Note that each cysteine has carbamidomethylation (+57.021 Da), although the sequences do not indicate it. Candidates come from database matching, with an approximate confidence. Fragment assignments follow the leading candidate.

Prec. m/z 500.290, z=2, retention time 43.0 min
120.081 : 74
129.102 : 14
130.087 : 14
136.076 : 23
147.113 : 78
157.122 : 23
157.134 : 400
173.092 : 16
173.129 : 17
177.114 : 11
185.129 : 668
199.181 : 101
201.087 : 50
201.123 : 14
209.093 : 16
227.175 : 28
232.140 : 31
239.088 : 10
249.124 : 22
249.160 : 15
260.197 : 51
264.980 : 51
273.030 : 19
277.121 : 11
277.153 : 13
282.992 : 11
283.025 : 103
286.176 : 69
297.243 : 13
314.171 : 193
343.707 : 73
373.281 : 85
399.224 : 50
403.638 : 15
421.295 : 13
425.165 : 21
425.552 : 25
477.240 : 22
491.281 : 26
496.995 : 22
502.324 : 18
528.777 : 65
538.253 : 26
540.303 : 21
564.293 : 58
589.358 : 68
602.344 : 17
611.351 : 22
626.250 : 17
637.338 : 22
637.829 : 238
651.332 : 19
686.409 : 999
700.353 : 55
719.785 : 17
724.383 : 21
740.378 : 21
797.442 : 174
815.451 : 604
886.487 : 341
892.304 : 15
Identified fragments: 147.113 = y1 | 260.197 = y2 | 373.281 = y3 | 502.324 = y4 | 589.358 = y5 | 686.409 = y6 | 343.707 = y6(2+) | 815.451 = y7 | 886.487 = y8 | 185.129 = b2 | 314.171 = b3 | 740.378 = b7 | 129.102 = y1-18 | 130.087 = y1-17 | 797.442 = y7-18 | 399.224 = y7-18(2+) | 157.134 = a2 | 286.176 = a3 | 491.281 = precursor-18(2+) | 173.092 = int AE-28 | 199.181 = int LL-28 | 201.087 = int AE | 227.175 = int LL | 540.303 = int PSQ(deam)LL
Possible peptides: {"LAEPSQ(deam)LLK": "99%"}
Explained intensity: 78% | Cleavages seen: 8 of 8 | Species: Homo sapiens | Observed mass: 998.565 Da | Residues the ladder does not order: none

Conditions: organism=Homo sapiens. Digested with trypsin. Fragmentation type: HCD.